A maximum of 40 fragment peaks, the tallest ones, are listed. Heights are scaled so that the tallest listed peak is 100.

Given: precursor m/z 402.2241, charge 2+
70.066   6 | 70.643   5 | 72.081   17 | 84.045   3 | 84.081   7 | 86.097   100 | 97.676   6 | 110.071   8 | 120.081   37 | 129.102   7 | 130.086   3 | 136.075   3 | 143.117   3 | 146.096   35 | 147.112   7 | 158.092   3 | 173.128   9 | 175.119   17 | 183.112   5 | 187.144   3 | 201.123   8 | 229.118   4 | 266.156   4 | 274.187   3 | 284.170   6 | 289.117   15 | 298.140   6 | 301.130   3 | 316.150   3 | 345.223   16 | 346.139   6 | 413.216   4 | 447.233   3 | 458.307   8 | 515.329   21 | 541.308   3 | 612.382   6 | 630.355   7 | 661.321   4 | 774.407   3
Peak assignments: 72.081 imm(V); 86.097 imm(L/I); 120.081 imm(F); 146.096 a1; 158.092 y1-NH3; 175.119 y1; 274.187 y2; 289.117 b2; 345.223 y3; 346.139 b3; 458.307 y4; 515.329 y5; 630.355 y6
Likeliest peptide: [Delta:H(2)C(2)]-FDGLAVR
Confidence in the match: probable
Error: -0.1 ppm | Backbone bonds with an ion: 6 of 6 | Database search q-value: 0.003 | Neutral mass: 802.434 Da | Residues the ladder does not order: none

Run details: Proteolysis: trypsin. Acquired on Q Exactive Plus with HCD.